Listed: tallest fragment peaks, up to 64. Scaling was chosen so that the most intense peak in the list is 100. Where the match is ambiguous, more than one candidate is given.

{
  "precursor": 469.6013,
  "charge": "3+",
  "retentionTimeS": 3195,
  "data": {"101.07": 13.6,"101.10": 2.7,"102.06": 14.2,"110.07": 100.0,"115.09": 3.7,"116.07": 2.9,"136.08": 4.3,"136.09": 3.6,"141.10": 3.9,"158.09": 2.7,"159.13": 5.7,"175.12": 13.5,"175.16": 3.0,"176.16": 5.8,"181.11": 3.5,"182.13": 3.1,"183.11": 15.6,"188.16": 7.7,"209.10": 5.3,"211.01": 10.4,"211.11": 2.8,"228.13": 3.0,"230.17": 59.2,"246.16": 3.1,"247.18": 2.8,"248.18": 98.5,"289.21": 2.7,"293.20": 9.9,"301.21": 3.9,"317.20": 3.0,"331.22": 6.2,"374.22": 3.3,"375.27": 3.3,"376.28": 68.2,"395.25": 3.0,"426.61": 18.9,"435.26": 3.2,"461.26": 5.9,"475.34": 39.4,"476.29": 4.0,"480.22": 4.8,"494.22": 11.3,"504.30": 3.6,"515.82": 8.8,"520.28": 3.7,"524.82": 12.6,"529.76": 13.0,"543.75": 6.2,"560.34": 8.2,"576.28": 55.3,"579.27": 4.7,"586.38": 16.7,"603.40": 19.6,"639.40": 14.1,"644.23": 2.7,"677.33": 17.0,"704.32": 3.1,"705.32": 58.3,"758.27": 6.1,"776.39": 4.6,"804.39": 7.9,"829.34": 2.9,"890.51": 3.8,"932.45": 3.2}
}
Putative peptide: (tmt)-SGSDEVQVK(tmt)
Probability: 0.99
PTMs: a TMT 6/10/11-plex tag on the N-terminus and a TMT 6/10/11-plex tag on K9
Precursor error: +0.2 ppm
Matched intensity: 46%
Cleavages seen: 8 of 8
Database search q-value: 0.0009
Source protein: Complement C3 (C3, Q2UVX4)
Residues whose order the peaks leave open: none
Fragment assignments:
Imm-Q: 101.07
Imm-E: 102.06
whole tag: 230.17
a1: 289.21
b1: 317.20
b2: 374.22
y1: 376.28
b3: 461.26
y2: 475.34
b4: 576.28
y3-NH3: 586.38
y3: 603.40
a5: 677.33
b5: 705.32
a6: 776.39
b6: 804.39
b7: 932.45

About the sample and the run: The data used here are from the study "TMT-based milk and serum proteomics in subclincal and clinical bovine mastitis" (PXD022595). organism=Bos taurus. Experimental condition: material: serum. Proteins were proteolysed with trypsin. Analysis was carried out on Q Exactive.